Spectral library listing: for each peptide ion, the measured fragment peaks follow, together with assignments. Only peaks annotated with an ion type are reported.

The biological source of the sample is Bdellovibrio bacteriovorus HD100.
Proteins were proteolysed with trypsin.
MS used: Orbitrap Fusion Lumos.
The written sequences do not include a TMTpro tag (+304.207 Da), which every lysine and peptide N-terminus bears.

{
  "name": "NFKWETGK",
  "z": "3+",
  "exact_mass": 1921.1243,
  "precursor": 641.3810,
  "ms2": [[305.215, 22.5, "tag ion"], [419.258, 10.2, "b1"], [451.320, 100.0, "y1"], [499.815, 9.4, "b3²⁺"], [508.342, 7.7, "y2"], [609.387, 18.1, "y3"], [657.375, 7.8, "b5²⁺"], [738.432, 7.8, "y4"], [924.507, 10.4, "y5"]]
}
Estimated probability: 99%

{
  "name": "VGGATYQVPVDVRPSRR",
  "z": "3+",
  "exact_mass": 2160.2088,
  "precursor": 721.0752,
  "ms2": [[175.119, 71.9, "y1"], [376.287, 10.0, "a1"], [376.734, 18.1, "y6-H2O²⁺"], [377.227, 30.6, "y6-NH3²⁺"], [385.740, 89.6, "y6²⁺"], [404.282, 21.6, "b1"], [515.303, 9.7, "y4"], [589.362, 10.6, "b4"], [690.410, 28.3, "b5"], [715.071, 53.6, "precursor-H2O³⁺"], [715.402, 100.0, "precursor-NH3³⁺"], [770.472, 22.6, "y6"], [823.962, 10.1, "b13²⁺"], [853.472, 13.9, "b6"], [870.962, 10.1, "y16-NH3²⁺"], [879.474, 16.0, "y16²⁺"], [981.532, 30.6, "b7"], [994.051, 41.5, "b16²⁺"], [1064.597, 9.1, "y9-NH3"], [1080.597, 20.4, "b8"], [1391.743, 27.8, "b11"]]
}
Estimated probability: 99%